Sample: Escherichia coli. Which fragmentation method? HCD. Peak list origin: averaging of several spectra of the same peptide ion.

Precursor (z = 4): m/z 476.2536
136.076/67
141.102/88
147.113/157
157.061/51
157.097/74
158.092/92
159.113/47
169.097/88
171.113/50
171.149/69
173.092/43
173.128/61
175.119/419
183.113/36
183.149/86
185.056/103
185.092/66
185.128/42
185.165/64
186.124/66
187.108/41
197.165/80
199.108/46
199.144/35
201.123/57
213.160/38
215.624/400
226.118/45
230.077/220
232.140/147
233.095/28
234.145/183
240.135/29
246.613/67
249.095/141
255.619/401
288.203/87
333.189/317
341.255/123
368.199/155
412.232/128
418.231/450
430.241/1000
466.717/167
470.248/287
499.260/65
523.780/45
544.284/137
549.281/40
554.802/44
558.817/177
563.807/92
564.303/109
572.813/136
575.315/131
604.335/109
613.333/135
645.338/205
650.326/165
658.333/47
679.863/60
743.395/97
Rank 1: KIVTEGDKSSVVN(+0.98)NPTGR
How sure: fairly high
Alternative assignments: none in contention
Modifications: deamidation on N13
Calculated monoisotopic mass: 1900.9854 Da
Intensity explained: 50%
Cleavages seen: 8 of 17
Protein match: Stationary-phase-induced ribosome-associated protein (sra, P68191)
Assigned peaks:
y1 175.12
y2 232.14
y3 333.19
y4 430.24
y4(2+) 215.62
y5 544.28
b3 341.26
b7 743.40
b11(2+) 572.81
b13(2+) 679.86
y1-NH3 158.09
y4-H2O 412.23
b11-H2O(2+) 563.81
b11-NH3(2+) 564.30
int. SV-CO 159.11
int. SV-H2O 169.10
int. PT-CO 171.11
int. VV-CO 171.15
int. VT-CO 173.13
int. VT-H2O 183.11
int. IV-CO 185.17
int. SV 187.11
int. PT 199.11
int. VV 199.14
int. VT 201.12
int. IV 213.16
int. N(+0.98)N 230.08